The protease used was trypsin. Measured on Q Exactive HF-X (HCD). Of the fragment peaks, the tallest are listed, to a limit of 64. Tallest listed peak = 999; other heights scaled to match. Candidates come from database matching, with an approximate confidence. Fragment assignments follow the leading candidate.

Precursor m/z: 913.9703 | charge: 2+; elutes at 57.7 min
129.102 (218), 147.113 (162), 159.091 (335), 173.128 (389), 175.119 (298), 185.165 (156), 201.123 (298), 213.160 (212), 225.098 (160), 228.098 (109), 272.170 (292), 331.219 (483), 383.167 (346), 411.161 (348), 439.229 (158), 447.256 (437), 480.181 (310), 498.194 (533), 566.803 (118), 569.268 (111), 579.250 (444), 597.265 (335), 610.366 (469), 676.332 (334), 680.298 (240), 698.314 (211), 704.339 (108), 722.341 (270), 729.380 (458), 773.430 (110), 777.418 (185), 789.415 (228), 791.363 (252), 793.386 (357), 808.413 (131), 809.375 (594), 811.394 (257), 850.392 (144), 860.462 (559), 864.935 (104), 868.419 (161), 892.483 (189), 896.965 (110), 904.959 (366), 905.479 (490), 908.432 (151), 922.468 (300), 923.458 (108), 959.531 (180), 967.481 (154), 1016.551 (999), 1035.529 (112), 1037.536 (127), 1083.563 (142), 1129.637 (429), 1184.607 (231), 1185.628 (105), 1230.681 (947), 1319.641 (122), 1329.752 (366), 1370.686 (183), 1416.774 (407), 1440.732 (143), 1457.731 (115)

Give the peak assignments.
| m/z | ion |
|---|---|
| 175.12 | y1 +R |
| 272.17 | y2 +P |
| 610.37 | y5 +PQL |
| 773.43 | y6 +Y |
| 860.46 | y7 +S |
| 959.53 | y8 +V |
| 1016.55 | y9 +G |
| 1129.64 | y10 +L |
| 1230.68 | y11 +T |
| 1329.75 | y12 +V |
| 1416.77 | y13 +S |
| 777.42 | y14^2+ +H |
| 411.16 | b4 |
| 498.19 | b5 +S |
| 597.27 | b6 +V |
| 698.31 | b7 +T |
| 811.39 | b8 +L |
| 868.42 | b9 +G |
| 967.48 | b10 +V |
| 480.18 | b5-H2O |
| 579.25 | b6-H2O |
| 680.30 | b7-H2O |
| 793.39 | b8-H2O |
| 383.17 | a4 |
| 569.27 | a6 |
| 904.96 | prec-H2O^2+ |
| 173.13 | int(VT-CO) |
| 201.12 | int(VT) |
| 225.10 | int(HS) |

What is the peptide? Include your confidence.
ASDHSVTLGVSYPQLPR (secure)

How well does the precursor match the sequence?
The calculated m/z comes out at 913.9734, for an error of -3.4 ppm.

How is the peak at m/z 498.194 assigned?
m/z 498.194: b5, the first 5 residues (ASDHS), charge 1+.

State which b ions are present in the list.
b4, b5, b6, b7, b8, b9 and b10.

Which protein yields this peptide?
E3 ubiquitin-protein ligase TRIM65 (TRIM65, Q6PJ69), residues 390 to 406.